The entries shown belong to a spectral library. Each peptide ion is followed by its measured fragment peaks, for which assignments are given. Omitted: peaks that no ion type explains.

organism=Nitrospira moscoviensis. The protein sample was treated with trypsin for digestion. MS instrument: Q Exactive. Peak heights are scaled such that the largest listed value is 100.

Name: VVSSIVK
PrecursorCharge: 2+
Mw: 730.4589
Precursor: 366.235
ProductMz	rel. int. %	Ion
60.05	1	S immonium
72.08	100	V immonium
84.08	5	K-NH3 immonium
86.10	57	L/I immonium
129.10	8	y1-H2O
130.09	5	y1-NH3
147.11	12	y1
171.15	42	a2
173.13	1	int. SI-CO
175.07	2	int. SS
183.11	1	int. SI-H2O
199.14	6	b2
201.12	2	int. SI
228.17	2	y2-H2O
246.18	16	y2
256.13	3	int. VSS-H2O
270.14	12	int. SSI-H2O
274.14	1	int. VSS
288.15	11	int. SSI
359.27	1	y3
387.22	3	int. VSSI
446.30	2	y4
533.33	12	y5
632.39	4	y6
END
How sure: 0.99